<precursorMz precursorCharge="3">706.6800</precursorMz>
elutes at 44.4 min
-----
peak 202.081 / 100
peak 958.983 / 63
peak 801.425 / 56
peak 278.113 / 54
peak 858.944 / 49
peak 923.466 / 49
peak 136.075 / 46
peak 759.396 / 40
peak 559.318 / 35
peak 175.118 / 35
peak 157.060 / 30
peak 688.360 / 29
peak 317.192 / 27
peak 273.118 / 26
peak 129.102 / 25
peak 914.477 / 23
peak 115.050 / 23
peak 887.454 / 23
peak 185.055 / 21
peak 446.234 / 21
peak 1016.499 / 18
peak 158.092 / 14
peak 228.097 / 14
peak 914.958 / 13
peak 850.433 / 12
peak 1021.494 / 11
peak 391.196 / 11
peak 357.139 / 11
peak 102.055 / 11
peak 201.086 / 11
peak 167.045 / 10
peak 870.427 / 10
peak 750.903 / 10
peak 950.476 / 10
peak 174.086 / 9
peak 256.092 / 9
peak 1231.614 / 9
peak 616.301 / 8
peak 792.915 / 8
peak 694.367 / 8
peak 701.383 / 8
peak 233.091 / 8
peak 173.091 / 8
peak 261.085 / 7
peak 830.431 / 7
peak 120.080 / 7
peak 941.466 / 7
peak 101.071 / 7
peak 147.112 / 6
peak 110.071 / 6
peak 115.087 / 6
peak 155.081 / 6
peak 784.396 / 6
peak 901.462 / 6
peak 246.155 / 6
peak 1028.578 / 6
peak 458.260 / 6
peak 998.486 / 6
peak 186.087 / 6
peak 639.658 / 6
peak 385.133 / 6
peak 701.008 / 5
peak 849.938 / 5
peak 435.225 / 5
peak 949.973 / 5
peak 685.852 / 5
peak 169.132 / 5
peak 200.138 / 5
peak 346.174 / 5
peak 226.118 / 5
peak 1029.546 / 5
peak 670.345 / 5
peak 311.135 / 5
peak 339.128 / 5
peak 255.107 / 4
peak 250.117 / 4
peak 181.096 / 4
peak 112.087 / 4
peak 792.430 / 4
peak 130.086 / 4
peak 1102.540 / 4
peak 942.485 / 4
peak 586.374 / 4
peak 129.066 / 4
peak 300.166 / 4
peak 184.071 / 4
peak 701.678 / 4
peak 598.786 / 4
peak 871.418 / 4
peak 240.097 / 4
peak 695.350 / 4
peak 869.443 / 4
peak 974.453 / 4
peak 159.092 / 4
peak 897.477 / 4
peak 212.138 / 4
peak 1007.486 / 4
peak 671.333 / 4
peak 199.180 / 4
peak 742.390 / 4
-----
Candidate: SNAEDTLRSKEQAELEAAR (fairly confident, 90%)
Chemical formula: C85H144N28O35 | Monoisotopic mass: 2117.0349 Da | Error: -7.9 ppm | Intensity explained: 65%
Fragment matches:
y1: 175.118
y2: 246.155
y3: 317.192
y4: 446.234
y5: 559.318
y6: 688.360
y7: 759.396
y8: 887.454
y9: 1016.499
y12(2+): 694.367
y13(2+): 750.903
y14(2+): 801.425
y15(2+): 858.944
y16(2+): 923.466
y17(2+): 958.983
y17(3+): 639.658
b2: 202.081
b3: 273.118
b9: 974.453
b10: 1102.540
b11(2+): 616.301
y1-NH3: 158.092
y3-NH3: 300.166
y6-H2O: 670.345
y6-NH3: 671.333
y8-H2O: 869.443
y8-NH3: 870.427
y8-H2O(2+): 435.225
y9-H2O: 998.486
y12-NH3(2+): 685.852
y13-NH3(2+): 742.390
y14-H2O(2+): 792.430
y14-NH3(2+): 792.915
y15-H2O(2+): 849.938
y15-NH3(2+): 850.433
y16-NH3(2+): 914.958
y17-H2O(2+): 949.973
y17-NH3(2+): 950.476
y18-NH3(2+): 1007.486
b2-H2O: 184.071
b2-NH3: 185.055
b3-H2O: 255.107
b3-NH3: 256.092
b4-NH3: 385.133
a2: 174.086
precursor-NH3(3+): 701.008
int AE-CO: 173.091
int NA: 186.087
int AE: 201.086
immonium Q: 101.071
immonium E: 102.055
immonium R-NH3: 112.087

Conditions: Species: Homo sapiens. Enzyme used for proteolysis: trypsin. Fragmentation was done with HCD.